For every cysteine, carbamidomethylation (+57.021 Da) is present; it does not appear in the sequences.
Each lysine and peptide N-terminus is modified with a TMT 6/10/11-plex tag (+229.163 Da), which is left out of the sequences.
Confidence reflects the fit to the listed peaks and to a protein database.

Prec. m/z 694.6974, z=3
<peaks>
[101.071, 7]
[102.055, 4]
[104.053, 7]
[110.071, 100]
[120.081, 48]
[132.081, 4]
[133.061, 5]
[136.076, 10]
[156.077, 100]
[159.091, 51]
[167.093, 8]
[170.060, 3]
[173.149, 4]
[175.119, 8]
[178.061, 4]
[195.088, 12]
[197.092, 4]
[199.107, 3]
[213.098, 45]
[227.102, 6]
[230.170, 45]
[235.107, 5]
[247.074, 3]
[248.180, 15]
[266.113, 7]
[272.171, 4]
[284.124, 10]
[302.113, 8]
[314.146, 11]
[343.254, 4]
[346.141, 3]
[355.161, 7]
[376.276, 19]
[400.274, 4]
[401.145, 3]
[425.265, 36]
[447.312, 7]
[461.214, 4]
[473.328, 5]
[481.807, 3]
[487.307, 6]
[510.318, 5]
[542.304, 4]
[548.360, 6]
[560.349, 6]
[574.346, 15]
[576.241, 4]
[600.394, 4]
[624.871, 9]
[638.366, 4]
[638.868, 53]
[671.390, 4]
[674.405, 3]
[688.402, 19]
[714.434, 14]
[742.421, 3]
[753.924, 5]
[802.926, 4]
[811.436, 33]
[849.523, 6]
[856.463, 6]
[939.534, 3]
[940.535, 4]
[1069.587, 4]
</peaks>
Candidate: KFDLGQEVMDFTGH
Chance of being right: 99%
Mods: only the fixed ones
Theoretical neutral mass: 2081.0658 Da
Precursor error: +2.2 ppm
Backbone bonds with an ion: 11 of 13
Taxon: Oreochromis niloticus
Specificity: one end was not made by the enzyme
Residues the ladder does not order: K1-D3
Marked peaks:
101.071  imm. Q
102.055  imm. E
104.053  imm. M
110.071  imm. H
120.081  imm. F
156.077  y1
195.088  y2-H2O
213.098  y2
230.170  tag ion
247.074  int(MD)
314.146  y3
346.141  int(VMD)
425.265  b3(2+)
461.214  y4
481.807  b4(2+)
510.318  b5(2+)
574.346  b6(2+)
576.241  y5
638.868  b7(2+)
688.402  b8(2+)
753.924  b9(2+)
802.926  b10-NH3(2+)
811.436  b10(2+)
849.523  b3

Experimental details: The sample was prepared from Oreochromis niloticus niloticus. Conditions of this sample: fraction: 10. Peptides were produced with trypsin as the protease. Data were collected with HCD fragmentation on Q Exactive.